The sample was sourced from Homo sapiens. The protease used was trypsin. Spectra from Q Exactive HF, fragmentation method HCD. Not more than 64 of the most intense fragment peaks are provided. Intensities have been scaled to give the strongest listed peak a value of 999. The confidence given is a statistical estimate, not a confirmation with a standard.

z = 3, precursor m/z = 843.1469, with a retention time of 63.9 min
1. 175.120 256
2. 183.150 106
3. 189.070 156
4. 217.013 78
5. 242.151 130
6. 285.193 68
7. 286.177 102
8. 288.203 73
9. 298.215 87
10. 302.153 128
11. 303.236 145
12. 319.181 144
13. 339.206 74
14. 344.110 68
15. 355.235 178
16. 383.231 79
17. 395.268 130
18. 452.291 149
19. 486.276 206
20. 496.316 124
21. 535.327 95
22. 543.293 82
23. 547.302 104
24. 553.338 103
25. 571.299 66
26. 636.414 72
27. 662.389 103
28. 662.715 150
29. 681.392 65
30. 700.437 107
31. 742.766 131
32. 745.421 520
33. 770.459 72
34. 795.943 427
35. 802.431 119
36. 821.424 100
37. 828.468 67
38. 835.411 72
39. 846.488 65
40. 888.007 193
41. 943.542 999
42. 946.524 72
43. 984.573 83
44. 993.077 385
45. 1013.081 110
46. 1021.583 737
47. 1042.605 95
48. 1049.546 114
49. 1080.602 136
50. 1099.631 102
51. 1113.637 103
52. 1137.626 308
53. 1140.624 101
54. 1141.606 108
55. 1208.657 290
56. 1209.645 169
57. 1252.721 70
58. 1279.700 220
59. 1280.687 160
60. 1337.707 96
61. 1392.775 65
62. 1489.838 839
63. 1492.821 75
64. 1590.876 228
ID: MGLK(prop)GPLK(prop)TPIAAGHPSMNLLLR (fairly confident, 90%)
Modified residues: propionylation on K4 and propionylation on K8
Molecular formula: C114H195N31O29S2
Error: +0.4 ppm
Bond coverage: 16 of 22
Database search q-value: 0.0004
Taxon: Homo sapiens
Precursor neutral mass: 2526.419 Da
Identified fragments: 175.12: y1 +R; 288.20: y2 +L; 846.49: y7; 943.54: y8 +P; 1080.60: y9 +H; 1137.63: y10 +G; 1208.66: y11 +A; 1279.70: y12 +A; 1392.78: y13 +I; 1489.84: y14 +P; 745.42: y14++; 1590.88: y15 +T; 795.94: y15++; 888.01: y16++ +K(prop); 993.08: y18++ +PL; 1021.58: y19++ +G; 1113.64: y20++ +K(prop); 742.77: y20+++; 189.07: b2 +MG; 302.15: b3 +L; 486.28: b4 +K(prop); 543.29: b5 +G; 828.47: y7-H2O; 984.57: y18-NH3++; 1013.08: y19-NH3++; 242.15: int. K(prop)G; 286.18: int. K(prop)T; 298.22: int. LK(prop); 339.21: int. K(prop)GP; 355.24: int. GLK(prop); 383.23: int. K(prop)TP; 395.27: int. PLK(prop); 452.29: int. LK(prop)GP; 496.32: int. PLK(prop)T; 547.30: int. PIAAGH